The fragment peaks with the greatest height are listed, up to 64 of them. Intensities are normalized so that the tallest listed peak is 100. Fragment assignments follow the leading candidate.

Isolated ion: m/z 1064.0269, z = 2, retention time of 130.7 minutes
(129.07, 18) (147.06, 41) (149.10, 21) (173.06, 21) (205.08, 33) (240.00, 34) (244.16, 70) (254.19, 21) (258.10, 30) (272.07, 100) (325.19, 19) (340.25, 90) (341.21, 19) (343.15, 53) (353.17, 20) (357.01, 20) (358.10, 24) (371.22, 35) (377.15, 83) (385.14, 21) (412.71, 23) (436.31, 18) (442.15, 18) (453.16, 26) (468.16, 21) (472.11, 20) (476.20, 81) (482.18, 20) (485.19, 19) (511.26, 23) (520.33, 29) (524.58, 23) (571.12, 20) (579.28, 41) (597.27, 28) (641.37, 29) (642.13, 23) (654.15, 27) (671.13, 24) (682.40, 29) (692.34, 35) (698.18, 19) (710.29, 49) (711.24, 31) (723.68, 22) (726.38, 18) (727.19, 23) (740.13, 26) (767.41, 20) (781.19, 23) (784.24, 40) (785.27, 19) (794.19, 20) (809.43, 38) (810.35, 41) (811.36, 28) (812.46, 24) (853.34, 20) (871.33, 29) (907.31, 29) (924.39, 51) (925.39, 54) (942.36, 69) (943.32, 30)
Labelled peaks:
- 205.08: y2+
- 377.15: y4+
- 476.20: y5+
- 371.22: b4+
- 485.19: b5+
- 671.13: b7+
- 784.24: b8+
- 871.33: b9+
- 942.36: b10+
- 353.17: b4-H2O+
- 468.16: b5-NH3+
- 654.15: b7-NH3+
- 853.34: b9-H2O+
- 924.39: b10-H2O+
- 925.39: b10-NH3+
- 343.15: a4+
- 785.27: b8+ M+1
- 943.32: b10+ M+1
Best match: GPSENGELSAPLELGSLVN[Deamidated]GVS
Confidence in the match: fairly high, 90%
PTMs: deamidation on N19
Calculated monoisotopic mass: 2126.0379 Da
Precursor error: +0.6 ppm
Bonds covered: 9 of 21
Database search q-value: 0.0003
Protein: RNA-binding protein FXR2 (Fxr2, Q9WVR4)
Organism: Mus musculus
Measured neutral mass: 2126.039 Da
Order not fixed by the main ion series: G1-E4, G6-E7, P11-L17, N19-G20, V21-S22

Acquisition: Species sampled: Mus musculus. The study asks how the piRNA-guided protein MIWI2 directs de novo DNA methylation of young transposable elements in male foetal germ cells. Anti-HA affinity purifications from foetal testes of mice carrying HA-tagged SPOCD1 were compared with the same purification from wild-type testes to find SPOCD1-associated proteins, with lysates treated with benzonase. Sample conditions: material: foetal testis; time: embryonic day 16.5; genotype: Spocd1 HA-tagged (Spocd1HA/+); treatment: benzonase; extract: anti-HA immunoprecipitation. The proteins had been digested by trypsin. Tandem mass spectra were obtained on Orbitrap Fusion Lumos by means of HCD fragmentation. Fragment masses are of low resolution, good to about 0.5 m/z.